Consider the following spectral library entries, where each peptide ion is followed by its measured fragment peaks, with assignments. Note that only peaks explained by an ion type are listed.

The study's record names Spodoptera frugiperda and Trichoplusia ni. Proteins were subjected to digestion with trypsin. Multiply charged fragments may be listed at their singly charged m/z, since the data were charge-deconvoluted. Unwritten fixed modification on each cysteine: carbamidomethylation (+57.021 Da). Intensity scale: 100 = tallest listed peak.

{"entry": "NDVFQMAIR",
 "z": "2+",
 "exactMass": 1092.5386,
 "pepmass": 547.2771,
 "mz": [765.41, 120.08, 230.08, 175.12, 618.34, 202.08, 329.15, 864.47, 490.28, 979.51, 359.24],
 "intensity": [100, 87, 74, 49, 33, 30, 29, 29, 25, 22, 14],
 "assignment": ["y6", "imm(F)", "b2", "y1", "y5", "a2", "b3", "y7", "y4", "y8", "y3"]}
How sure: confident

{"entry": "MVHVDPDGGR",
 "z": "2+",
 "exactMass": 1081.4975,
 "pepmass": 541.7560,
 "mz": [501.24, 110.07, 289.16, 852.40, 368.17, 209.14, 237.13, 616.27, 715.34, 203.12, 352.16, 350.16, 175.12, 484.21, 951.46, 582.27, 272.14, 467.24],
 "intensity": [100, 71, 54, 41, 33, 29, 26, 23, 22, 19, 12, 11, 10, 4, 3, 3, 2, 2],
 "assignment": ["y5", "imm(H)", "y3", "y8", "b3", "VH-CO internal", "VH internal", "y6", "y7", "a2", "HVD internal", "b3-H2O", "y1", "y5-NH3", "y9", "b5", "y3-NH3", "b4"]}
How sure: confident